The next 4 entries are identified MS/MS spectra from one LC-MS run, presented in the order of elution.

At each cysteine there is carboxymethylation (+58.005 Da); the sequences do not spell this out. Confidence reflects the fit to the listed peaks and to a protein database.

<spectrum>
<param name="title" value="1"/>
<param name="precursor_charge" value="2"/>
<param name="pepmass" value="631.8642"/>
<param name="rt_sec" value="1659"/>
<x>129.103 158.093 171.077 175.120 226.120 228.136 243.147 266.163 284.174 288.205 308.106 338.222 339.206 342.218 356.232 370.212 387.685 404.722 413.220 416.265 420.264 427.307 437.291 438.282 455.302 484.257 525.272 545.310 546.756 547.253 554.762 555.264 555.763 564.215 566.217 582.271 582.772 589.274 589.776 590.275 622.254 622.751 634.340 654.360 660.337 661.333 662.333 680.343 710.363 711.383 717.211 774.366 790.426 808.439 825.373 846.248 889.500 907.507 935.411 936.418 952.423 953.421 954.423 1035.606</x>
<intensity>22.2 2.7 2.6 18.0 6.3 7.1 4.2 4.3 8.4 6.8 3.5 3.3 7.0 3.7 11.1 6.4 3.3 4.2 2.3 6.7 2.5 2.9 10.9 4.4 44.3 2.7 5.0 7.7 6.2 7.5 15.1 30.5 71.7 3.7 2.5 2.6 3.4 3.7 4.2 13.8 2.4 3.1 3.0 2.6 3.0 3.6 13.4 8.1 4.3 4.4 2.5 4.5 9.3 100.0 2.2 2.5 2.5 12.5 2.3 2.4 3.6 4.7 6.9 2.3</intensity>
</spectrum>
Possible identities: {"LNKVPGGLAEHK": "almost certain, 99%"}
Fragment matches:
- y1-H2O, 129.10
- b2, 228.14
- internal NK, 243.15
- y2-H2O, 266.16
- y2, 284.17
- b3-H2O, 338.22
- b3-NH3, 339.21
- internal NKV, 342.22
- b3, 356.23
- y8++, 404.72
- y3, 413.22
- a4, 427.31
- b4-H2O, 437.29
- b4, 455.30
- y4, 484.26
- internal PGGLAE, 525.27
- y6, 654.36
- y7, 711.38
- y8-H2O, 790.43
- y8, 808.44
- y9-H2O, 889.50
- y9, 907.51
- y10, 1035.61

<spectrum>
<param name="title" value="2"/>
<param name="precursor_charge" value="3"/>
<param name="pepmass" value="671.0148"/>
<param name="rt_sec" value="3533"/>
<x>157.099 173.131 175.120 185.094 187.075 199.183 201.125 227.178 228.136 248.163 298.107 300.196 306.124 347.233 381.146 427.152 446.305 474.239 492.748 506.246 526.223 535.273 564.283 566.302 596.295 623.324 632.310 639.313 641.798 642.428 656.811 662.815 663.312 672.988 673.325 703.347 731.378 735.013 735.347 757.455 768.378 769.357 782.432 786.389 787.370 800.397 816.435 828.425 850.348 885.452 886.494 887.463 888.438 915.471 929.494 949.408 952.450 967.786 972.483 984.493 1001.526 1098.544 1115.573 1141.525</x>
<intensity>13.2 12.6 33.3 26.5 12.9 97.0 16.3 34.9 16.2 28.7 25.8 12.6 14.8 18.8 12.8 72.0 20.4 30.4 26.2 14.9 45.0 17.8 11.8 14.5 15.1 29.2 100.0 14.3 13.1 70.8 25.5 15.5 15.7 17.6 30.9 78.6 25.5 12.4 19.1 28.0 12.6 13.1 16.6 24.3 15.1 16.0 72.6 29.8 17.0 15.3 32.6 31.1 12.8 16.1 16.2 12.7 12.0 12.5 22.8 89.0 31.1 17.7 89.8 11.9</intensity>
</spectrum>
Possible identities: {"GEHSIVYLKPSYAFGSAGK": "highly likely, 90%"}
Fragment matches:
- b2, 187.08
- b3-H2O, 306.12
- y10++, 492.75
- b5-H2O, 506.25
- y6, 566.30
- b6, 623.32
- b7-H2O, 768.38
- b7, 786.39
- y10, 984.49

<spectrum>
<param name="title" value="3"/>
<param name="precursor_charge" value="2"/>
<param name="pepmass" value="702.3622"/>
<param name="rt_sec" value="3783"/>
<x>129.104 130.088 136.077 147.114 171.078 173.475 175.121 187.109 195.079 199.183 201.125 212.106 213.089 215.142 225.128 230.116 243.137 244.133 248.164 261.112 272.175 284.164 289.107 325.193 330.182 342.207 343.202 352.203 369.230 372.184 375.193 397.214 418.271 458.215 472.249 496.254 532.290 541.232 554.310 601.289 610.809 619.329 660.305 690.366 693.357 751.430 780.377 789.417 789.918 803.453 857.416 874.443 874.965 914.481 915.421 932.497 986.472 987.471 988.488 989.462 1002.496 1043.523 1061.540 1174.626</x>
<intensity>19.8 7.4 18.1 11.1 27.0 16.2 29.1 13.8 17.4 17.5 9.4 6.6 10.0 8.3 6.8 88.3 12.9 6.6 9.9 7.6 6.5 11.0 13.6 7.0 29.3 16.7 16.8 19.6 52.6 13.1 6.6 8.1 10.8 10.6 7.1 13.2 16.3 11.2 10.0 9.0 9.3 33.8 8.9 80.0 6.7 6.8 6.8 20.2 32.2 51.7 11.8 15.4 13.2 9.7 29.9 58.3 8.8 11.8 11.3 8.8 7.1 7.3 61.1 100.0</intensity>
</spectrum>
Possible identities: {"TQLEEIASYPPR": "almost certain, 99%"}
Fragment matches:
- imm. Y, 136.08
- y1, 175.12
- b2-H2O, 212.11
- b2-NH3, 213.09
- internal LE-CO, 215.14
- internal LE-H2O, 225.13
- b2, 230.12
- internal LE, 243.14
- y2, 272.18
- b3-H2O, 325.19
- b3, 343.20
- y3-NH3, 352.20
- y3, 369.23
- internal LEE, 372.18
- b4, 472.25
- y4, 532.29
- b5, 601.29
- y5, 619.33
- y6, 690.37
- p-H2O++, 693.36
- y7, 803.45
- y8-H2O, 914.48
- y8, 932.50
- y9-H2O, 1043.52
- y9, 1061.54
- y10, 1174.63

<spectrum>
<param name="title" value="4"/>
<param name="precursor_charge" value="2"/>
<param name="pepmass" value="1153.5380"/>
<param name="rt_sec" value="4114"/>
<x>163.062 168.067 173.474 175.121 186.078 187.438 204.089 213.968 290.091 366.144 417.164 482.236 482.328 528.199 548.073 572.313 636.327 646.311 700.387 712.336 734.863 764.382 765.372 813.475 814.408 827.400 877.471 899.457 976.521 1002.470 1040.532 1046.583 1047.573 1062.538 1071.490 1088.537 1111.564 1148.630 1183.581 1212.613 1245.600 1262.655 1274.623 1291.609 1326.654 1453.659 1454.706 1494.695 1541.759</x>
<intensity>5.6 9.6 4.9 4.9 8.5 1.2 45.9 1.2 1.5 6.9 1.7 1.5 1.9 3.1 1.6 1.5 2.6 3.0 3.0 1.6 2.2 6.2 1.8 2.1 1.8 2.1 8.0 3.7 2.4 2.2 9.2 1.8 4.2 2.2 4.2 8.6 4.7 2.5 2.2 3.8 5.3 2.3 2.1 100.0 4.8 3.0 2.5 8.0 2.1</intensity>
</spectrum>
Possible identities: {"FTISSDNSQNTAYLQM(+15.99)NSLR": "highly likely, 90%"}
Fragment matches:
- y1, 175.12
- y5, 636.33
- y6, 764.38
- y7, 877.47
- y8, 1040.53
- y9-CH4SO, 1047.57
- y19-NH3++, 1071.49
- y9, 1111.56
- y10, 1212.61
- y11-CH4SO, 1262.66
- y11, 1326.65
- y12, 1454.71
- y13, 1541.76

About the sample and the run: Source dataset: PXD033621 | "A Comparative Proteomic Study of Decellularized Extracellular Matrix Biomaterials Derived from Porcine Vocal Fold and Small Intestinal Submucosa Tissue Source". Source species: Sus scrofa. Recorded for this sample: material: small intestinal submucosa; treatment: decellularized (commercial). Cleavage enzyme: trypsin. The instrument used was Orbitrap Fusion.